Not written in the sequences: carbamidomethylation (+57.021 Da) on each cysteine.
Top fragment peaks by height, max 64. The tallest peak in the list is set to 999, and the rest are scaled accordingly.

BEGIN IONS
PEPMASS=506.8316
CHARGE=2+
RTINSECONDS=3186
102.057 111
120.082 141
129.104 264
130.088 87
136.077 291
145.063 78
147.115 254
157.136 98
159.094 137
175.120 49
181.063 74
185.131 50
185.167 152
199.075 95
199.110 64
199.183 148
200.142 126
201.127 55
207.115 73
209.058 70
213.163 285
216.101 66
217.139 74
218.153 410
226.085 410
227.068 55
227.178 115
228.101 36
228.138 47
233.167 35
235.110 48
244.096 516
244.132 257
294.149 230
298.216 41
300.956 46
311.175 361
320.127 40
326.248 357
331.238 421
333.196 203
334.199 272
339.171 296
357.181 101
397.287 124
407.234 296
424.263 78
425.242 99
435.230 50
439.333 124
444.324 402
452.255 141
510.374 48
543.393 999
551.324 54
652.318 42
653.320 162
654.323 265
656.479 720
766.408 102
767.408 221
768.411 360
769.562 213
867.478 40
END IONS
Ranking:
1. ENIIVIIAK [99%]
Chemical formula: C47H85N11O13; Calculated monoisotopic mass: 1011.6328 Da; Precursor mass error: +15.6 ppm; Intensity explained: 62%; Source protein: DUF5590 domain-containing protein (RAK27_17655, A0AAW9K3X5); Protein positions: 74-82; Measured neutral mass: 1011.649 Da; Order taken from the database: E1-N2
Peak labels: 147.115 -> y1, 218.153 -> y2, 331.238 -> y3, 444.324 -> y4, 543.393 -> y5, 656.479 -> y6, 769.562 -> y7, 244.096 -> b2, 357.181 -> b3, 129.104 -> y1-H2O, 130.088 -> y1-NH3, 200.142 -> y2-H2O, 201.127 -> y2-NH3, 226.085 -> b2-H2O, 227.068 -> b2-NH3, 339.171 -> b3-H2O, 452.255 -> b4-H2O, 551.324 -> b5-H2O, 102.057 -> a1, 216.101 -> a2, 157.136 -> IA-CO internal, 185.131 -> IA internal, 185.167 -> IV-CO internal, 199.183 -> II-CO internal, 213.163 -> IV internal, 227.178 -> II internal, 228.138 -> NI internal, 298.216 -> IIA internal, 326.248 -> IIV internal, 397.287 -> VIIA internal, 439.333 -> IIVI internal

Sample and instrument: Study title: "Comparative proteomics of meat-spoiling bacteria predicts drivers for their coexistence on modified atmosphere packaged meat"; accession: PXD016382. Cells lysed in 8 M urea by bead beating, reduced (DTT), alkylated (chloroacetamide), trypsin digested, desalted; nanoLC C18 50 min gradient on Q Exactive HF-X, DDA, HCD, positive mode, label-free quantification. Sample conditions: material: bacterial cells; medium: meat simulation medium; time: exponential growth phase. For digestion, trypsin was used. Fragmentation was carried out by HCD, with Q Exactive HF-X as the instrument.